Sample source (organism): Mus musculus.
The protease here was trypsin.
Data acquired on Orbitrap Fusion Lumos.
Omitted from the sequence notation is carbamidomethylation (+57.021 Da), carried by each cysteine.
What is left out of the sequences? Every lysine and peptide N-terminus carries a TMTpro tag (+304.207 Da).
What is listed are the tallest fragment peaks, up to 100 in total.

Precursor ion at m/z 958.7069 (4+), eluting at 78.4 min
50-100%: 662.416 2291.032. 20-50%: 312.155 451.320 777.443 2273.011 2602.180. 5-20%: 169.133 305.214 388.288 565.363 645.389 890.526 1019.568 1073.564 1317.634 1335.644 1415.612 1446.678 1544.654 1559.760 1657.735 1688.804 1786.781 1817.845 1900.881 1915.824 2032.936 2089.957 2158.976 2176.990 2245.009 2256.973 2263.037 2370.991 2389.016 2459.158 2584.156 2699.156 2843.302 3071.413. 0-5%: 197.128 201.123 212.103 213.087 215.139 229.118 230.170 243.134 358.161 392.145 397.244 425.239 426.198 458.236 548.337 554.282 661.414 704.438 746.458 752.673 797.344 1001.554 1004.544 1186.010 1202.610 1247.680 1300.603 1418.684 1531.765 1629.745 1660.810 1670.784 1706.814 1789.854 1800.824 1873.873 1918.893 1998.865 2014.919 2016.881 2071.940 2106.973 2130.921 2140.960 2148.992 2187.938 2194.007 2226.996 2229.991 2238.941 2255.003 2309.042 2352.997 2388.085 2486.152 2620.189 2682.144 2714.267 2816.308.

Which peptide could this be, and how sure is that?
1) REREES(+79.97)EDELEETNGSNPVDIEIDPNK 99%

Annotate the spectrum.
662.416 (y3), 2291.032 (b17-H3PO4), 2602.180 (b20-H3PO4), 777.443 (y4), 312.155 (PVD internal), 451.320 (y1), 565.363 (y2), 1317.634 (b8-H3PO4), 1688.804 (b11-H3PO4), 1817.845 (b12-H3PO4), 2389.016 (b17), 2032.936 (b14-H3PO4), 1786.781 (b11), 2089.957 (b15-H3PO4), 890.526 (y5), 2370.991 (b17-H2O), 1544.654 (b9), 1915.824 (b12), 2176.990 (b16-H3PO4), 2256.973 (b16-H2O), 1415.612 (b8), 169.133 (PV-CO internal), 1446.678 (b9-H3PO4), 1657.735 (b10), 1559.760 (b10-H3PO4), 305.214 (whole tag), 1019.568 (y6), 1073.564 (b6-H3PO4), 645.389 (y3-NH3), 1004.544 (b5), 1998.865 (b13-H2O), 1918.893 (b13-H3PO4), 201.123 (DI-CO internal), 554.282 (PVDIE internal), 197.128 (PV internal), 2130.921 (b14), 1202.610 (b7-H3PO4), 358.161 (DEL internal), 548.337 (y2-NH3), 426.198 (NPVD internal), 1247.680 (y8), 746.458 (b3), 243.134 (EL internal), 1629.745 (a10), 229.118 (DI internal), 2388.085 (b18-H3PO4), 212.103 (NP internal), 1186.010 (b17-H2O^2), 425.239 (PVDI internal), 2187.938 (b15), 213.087 (DP internal), 2016.881 (b13), 215.139 (EL-CO internal), 1001.554 (y6-H2O), 2682.144 (b20-H2O)